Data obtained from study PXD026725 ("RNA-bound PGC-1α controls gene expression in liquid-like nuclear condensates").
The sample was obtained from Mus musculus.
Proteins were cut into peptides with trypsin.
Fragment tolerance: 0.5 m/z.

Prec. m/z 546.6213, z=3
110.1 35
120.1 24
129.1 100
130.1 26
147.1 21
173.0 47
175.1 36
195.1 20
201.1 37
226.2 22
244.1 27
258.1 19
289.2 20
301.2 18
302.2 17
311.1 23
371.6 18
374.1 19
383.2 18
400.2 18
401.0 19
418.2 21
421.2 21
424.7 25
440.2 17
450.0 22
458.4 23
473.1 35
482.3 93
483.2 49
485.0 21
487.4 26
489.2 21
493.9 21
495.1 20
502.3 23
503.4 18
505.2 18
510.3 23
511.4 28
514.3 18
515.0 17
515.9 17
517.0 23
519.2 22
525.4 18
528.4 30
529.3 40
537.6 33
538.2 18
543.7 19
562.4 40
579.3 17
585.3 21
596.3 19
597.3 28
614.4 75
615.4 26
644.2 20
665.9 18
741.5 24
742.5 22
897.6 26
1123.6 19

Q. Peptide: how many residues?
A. 15 residues long.

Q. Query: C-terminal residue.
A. K = lysine.

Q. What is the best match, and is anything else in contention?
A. VTAENPEGVTEHKVK 99%

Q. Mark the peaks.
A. immonium H = 110.1; y1-H2O = 129.1; y1 = 147.1; a2 = 173.0; b2 = 201.1; b7^2+ or y6^2+ = 371.6; y4 = 511.4; y10^2+ = 562.4; y6 = 741.5; y8 or b9 = 897.6; y10 = 1123.6

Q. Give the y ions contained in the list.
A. y1, y4, y6 and y10.

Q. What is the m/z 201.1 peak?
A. m/z 201.1 corresponds to b2, i.e. the first 2 residues (VT), charge 1+.

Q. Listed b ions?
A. b2.